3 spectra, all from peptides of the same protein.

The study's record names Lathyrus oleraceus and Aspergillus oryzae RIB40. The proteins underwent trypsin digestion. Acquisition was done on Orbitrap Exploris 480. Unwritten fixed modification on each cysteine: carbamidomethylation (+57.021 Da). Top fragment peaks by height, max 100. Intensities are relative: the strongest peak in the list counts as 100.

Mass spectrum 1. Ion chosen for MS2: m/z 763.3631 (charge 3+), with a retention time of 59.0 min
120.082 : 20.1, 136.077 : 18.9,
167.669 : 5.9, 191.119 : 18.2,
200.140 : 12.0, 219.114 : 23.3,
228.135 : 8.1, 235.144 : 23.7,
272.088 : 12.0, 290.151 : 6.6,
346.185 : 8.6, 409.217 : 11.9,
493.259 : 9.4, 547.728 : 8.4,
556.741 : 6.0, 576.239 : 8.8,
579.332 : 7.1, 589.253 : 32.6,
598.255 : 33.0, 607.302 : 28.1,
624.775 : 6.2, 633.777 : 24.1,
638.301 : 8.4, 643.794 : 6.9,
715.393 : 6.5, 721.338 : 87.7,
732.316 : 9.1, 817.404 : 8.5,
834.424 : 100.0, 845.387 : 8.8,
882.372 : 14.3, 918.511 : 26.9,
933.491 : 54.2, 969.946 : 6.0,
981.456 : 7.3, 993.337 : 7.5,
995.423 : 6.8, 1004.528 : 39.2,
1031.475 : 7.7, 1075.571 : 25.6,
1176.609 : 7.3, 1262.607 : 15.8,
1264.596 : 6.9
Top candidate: FAANGNYGSETTAAVINNFNGR (99%)
Assignments: imm F 120.082, imm Y 136.077, a2 191.119, IN-CO internal 200.140, b2 219.114, IN internal 228.135, b3 290.151, y3 346.185, y4 493.259, y5 607.302, y6 721.338, y7-NH3 817.404, y7 834.424, b9 882.372, y8 933.491, y9 1004.528, y10 1075.571, y11 1176.609

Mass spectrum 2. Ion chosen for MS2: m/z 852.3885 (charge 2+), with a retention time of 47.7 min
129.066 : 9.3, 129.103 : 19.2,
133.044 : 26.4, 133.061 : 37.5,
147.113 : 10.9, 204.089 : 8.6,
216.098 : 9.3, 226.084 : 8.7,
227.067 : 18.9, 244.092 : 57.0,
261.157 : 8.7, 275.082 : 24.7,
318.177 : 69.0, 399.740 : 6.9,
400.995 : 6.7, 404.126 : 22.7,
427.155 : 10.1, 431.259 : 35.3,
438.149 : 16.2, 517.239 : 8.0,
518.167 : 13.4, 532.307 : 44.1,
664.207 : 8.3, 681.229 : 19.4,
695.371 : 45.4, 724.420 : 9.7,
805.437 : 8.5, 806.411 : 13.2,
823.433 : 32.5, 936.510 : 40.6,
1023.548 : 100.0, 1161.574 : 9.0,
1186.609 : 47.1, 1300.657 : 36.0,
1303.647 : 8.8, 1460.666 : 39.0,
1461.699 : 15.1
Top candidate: DQCNYSLQYTIGNK (99%)
Assignments: y1-H2O 129.103, imm C(cam) 133.044, y1 147.113, a2 216.098, b2-H2O 226.084, b2-NH3 227.067, b2 244.092, y2 261.157, CN internal 275.082, y3 318.177, b3 404.126, y4 431.259, b4 518.167, y5 532.307, b5-NH3 664.207, b5 681.229, y6 695.371, y7-NH3 806.411, y7 823.433, y8 936.510, y9 1023.548, y10 1186.609, y11 1300.657, y12 1460.666

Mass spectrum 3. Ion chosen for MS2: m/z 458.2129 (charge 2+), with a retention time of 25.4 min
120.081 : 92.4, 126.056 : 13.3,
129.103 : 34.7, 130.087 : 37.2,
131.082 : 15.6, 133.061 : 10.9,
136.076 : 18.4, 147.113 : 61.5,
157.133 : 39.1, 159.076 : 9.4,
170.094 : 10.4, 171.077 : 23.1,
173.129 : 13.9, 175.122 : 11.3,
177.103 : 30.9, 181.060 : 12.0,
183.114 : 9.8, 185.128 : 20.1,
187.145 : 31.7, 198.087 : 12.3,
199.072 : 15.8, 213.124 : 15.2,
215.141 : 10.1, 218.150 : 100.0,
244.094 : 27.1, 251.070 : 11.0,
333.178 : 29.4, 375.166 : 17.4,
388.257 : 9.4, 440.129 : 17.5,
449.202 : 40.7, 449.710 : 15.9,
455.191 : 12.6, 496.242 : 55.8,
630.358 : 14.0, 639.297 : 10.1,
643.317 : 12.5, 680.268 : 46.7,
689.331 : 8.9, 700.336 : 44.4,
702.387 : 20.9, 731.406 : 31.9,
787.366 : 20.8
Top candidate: QSGFYDAK (99%)
Assignments: imm F 120.081, y1-H2O 129.103, y1-NH3 130.087, imm Y 136.076, y1 147.113, b2-H2O 198.087, b2-NH3 199.072, y2 218.150, y3 333.178, p-H2O++ 449.202, SGFY internal 455.191, y4 496.242, y5 643.317, b6-H2O 680.268, y6 700.336, y7 787.366

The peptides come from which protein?
DNA, SC005 (AO090005001484, Q2UPW2, Aspergillus oryzae).

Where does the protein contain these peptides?
FAANGNYGSETTAAVINNFNGR (191-212), QSGFYDAK (417-424), DQCNYSLQYTIGNK (609-622).

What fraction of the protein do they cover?
44 of 685 residues (6%).